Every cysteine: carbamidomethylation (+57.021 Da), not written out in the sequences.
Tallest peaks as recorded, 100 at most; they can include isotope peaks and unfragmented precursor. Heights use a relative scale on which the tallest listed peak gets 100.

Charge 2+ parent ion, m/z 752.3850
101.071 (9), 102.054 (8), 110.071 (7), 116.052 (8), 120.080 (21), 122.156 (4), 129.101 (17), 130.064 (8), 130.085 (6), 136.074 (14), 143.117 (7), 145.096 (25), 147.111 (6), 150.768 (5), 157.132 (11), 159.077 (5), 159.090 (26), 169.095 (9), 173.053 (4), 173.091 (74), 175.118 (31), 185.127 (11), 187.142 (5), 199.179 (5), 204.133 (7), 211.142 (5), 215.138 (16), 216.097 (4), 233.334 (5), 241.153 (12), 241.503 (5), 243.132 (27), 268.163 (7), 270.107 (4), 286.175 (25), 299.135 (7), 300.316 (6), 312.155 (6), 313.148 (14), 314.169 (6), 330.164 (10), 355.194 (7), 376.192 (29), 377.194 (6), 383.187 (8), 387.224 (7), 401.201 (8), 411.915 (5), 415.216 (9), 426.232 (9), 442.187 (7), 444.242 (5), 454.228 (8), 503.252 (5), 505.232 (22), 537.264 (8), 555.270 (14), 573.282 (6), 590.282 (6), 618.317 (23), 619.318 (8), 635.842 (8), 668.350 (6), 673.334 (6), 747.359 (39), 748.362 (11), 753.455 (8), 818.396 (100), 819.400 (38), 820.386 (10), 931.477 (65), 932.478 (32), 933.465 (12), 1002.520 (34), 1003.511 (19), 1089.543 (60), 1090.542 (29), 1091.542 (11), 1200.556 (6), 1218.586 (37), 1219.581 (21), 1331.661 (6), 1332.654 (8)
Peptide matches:
- TALESAIAELEGGSR (confident, 99%)
Precursor mass error: -1.5 ppm
Share of listed intensity explained: 71%
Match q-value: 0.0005
Observed mass: 1502.755 Da
Order not fixed by the main ion series: T1-A2, G12-S14
Ion assignments: 102.05 -> Imm-E, 145.10 -> a2+, 157.13 -> int AL-CO, 159.08 -> int SA, 173.09 -> b2+, 175.12 -> y1+, 185.13 -> int AL, 215.14 -> int LE-CO, 243.13 -> int LE, 268.16 -> b3-H2O+, 286.18 -> b3+, 312.16 -> int LES-H2O, 314.17 -> int ALE, 330.16 -> int LES, 376.19 -> y4+, 377.19 -> y4+ 13C, 387.22 -> a4+, 401.20 -> int ALES, 415.22 -> b4+, 505.23 -> y5+, 555.27 -> b6-H2O+, 573.28 -> b6+, 618.32 -> y6+, 619.32 -> y6+ 13C, 668.35 -> b7-H2O+, 747.36 -> y7+, 748.36 -> y7+ 13C, 818.40 -> y8+, 819.40 -> y8+ 13C, 931.48 -> y9+, 932.48 -> y9+ 13C, 1002.52 -> y10+, 1089.54 -> y11+, 1090.54 -> y11+ 13C, 1091.54 -> y11+ 13C2, 1218.59 -> y12+, 1219.58 -> y12+ 13C, 1331.66 -> y13+, 1332.65 -> y13+ 13C

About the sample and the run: Digestion: trypsin. MS used: Q Exactive HF-X.